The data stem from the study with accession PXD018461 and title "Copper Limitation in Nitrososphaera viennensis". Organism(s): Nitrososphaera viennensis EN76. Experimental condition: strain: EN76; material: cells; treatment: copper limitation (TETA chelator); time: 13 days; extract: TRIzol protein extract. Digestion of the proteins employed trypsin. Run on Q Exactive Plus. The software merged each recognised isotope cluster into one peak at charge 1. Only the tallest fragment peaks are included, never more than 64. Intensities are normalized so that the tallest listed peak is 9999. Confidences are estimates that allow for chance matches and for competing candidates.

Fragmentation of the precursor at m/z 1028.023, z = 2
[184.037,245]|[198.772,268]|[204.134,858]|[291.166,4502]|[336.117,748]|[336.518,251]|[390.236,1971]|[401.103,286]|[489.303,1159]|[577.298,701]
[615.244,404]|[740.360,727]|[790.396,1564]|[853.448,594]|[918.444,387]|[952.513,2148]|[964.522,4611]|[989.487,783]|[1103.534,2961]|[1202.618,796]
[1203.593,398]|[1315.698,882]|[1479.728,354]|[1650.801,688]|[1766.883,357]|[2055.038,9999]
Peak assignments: {"204.134": "y2+ +GK", "291.166": "y3+ +S", "390.236": "y4+ +V", "489.303": "y5+ +V", "790.396": "y8+ +GED", "918.444": "y9+ +Q", "989.487": "y10+ +A", "1103.534": "y11+ +N", "1202.618": "y12+ +V", "1315.698": "y13+ +L", "1650.801": "y16+ +GDY", "577.298": "b5+", "740.360": "b6+ +Y", "853.448": "b7+ +L", "952.513": "b8+ +V", "2055.038": "parent+", "336.117": "internal YGD"}
Candidates: {"KLYGDYLVNAQGEDVVSGK": "secure, 99%"}
Mods: none | Monoisotopic mass: 2054.0320 Da | Matched intensity: 81% | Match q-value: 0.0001 | Protein's organism: Nitrososphaera viennensis | Precursor neutral mass: 2054.031 Da | Residues the ladder does not order: K1-Y3, G4-D5, G12-D14, G18-K19